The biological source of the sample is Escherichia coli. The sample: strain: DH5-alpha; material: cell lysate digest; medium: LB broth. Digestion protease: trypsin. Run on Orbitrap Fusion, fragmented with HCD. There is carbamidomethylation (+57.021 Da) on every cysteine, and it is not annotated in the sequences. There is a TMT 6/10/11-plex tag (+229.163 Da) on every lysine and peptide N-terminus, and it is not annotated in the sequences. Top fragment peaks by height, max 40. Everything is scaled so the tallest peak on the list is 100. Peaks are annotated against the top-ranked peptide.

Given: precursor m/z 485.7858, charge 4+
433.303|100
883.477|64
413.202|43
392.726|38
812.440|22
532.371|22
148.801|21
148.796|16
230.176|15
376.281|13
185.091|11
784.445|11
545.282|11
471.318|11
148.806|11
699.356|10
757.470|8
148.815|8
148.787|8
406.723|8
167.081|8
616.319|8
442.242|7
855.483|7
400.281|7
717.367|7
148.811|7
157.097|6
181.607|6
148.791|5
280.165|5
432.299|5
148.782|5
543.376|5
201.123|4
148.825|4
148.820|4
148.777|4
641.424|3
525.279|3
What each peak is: y1+ = 376.281; y2+ = 433.303; y3+ = 532.371; b3+ = 545.282; b4+ = 616.319; b5+ = 699.356; b6+ = 812.440; b7+ = 883.477; a6+ = 784.445; a7+ = 855.483
Matches:
1. EGEAT(-h2o)LAPSLDLVGK | 0.55
2. EGEATLAPSLD(-h2o)LVGK | 0.05
3. EGEATLAPS(-h2o)LDLVGK | 0.05
4. anything else | 0.35
Localization is not certain.
Precursor neutral mass: 1939.114 Da